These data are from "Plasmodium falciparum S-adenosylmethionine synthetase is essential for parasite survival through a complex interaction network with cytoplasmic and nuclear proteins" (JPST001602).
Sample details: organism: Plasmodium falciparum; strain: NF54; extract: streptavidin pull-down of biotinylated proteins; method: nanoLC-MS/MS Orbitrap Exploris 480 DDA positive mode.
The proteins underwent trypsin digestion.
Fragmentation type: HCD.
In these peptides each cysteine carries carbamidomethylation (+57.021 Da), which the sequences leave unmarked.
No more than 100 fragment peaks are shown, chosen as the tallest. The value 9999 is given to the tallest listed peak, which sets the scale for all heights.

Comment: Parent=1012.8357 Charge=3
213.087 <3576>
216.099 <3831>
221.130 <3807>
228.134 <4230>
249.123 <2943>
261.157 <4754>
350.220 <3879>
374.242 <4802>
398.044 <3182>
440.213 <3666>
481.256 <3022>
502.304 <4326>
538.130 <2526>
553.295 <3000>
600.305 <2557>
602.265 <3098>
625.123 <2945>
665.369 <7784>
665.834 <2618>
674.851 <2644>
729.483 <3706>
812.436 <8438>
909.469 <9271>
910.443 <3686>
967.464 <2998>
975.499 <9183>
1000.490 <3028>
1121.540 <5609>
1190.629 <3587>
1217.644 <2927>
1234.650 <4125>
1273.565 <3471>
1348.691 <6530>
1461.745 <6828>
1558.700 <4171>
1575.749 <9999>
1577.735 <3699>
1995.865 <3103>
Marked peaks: {"261.157": "y2", "374.242": "y3", "502.304": "y4", "665.369": "y5", "812.436": "y6", "975.499": "y7", "1217.644": "y9", "1575.749": "y12", "350.220": "b3", "481.256": "b4", "909.469": "b8", "1121.540": "b10", "1234.650": "b11", "1348.691": "b12", "674.851": "b12(2+)", "1461.745": "b13", "910.443": "b16(2+)", "600.305": "y9-H2O(2+)", "1558.700": "y12-NH3", "665.834": "b12-H2O(2+)", "213.087": "internal-PD", "228.134": "internal-LN", "602.265": "internal-YFYQ"}
Matches:
1. VIHMLNNSPDLNINDEELYFYQINK, high, 99%
Calculated monoisotopic mass: 3035.4699 Da
Precursor error: +5.1 ppm
Matched intensity: 70%
Backbone bonds with an ion: 14 of 24
Residues whose order the peaks leave open: V1-H3, L5-S8, P9-D10, N14-E16, E17-L18, N24-K25